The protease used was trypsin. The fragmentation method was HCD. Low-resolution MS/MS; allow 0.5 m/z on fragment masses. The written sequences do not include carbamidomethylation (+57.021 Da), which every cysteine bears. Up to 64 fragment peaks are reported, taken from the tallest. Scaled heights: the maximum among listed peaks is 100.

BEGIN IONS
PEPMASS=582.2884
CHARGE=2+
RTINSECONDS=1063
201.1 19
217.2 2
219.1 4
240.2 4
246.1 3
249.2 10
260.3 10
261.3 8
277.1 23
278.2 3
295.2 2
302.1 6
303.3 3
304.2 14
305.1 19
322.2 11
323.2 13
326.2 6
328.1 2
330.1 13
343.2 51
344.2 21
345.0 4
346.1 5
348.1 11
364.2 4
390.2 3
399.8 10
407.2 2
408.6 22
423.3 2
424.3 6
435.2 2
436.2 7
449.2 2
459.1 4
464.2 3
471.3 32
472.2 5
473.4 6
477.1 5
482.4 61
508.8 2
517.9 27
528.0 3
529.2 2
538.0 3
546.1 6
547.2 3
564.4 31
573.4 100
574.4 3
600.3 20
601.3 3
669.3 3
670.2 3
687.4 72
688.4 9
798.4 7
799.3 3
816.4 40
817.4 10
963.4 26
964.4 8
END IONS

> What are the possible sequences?
#1 EAFESEKPAR (99%)

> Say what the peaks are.
201.1 b2, 246.1 y2, 326.2 y3-NH3, 330.1 b3-H2O, 343.2 y3, 348.1 b3, 399.8 y7-H2O++, 408.6 y7++, 449.2 a4, 459.1 b4-H2O, 471.3 y4, 472.2 y4 13C, 477.1 b4, 482.4 y8++, 517.9 y9++, 546.1 b5-H2O, 547.2 b5-H2O 13C, 573.4 prec-H2O++, 600.3 y5, 601.3 y5 13C, 669.3 y6-H2O, 687.4 y6, 688.4 y6 13C, 798.4 y7-H2O, 799.3 y7-H2O 13C, 816.4 y7, 817.4 y7 13C, 963.4 y8, 964.4 y8 13C

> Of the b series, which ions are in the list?
b2, b3 and b4.

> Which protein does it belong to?
Ribosome-binding ATPase YchF (ychF, P37518), residues 170 to 179.

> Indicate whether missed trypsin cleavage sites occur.
Missed sites: 0.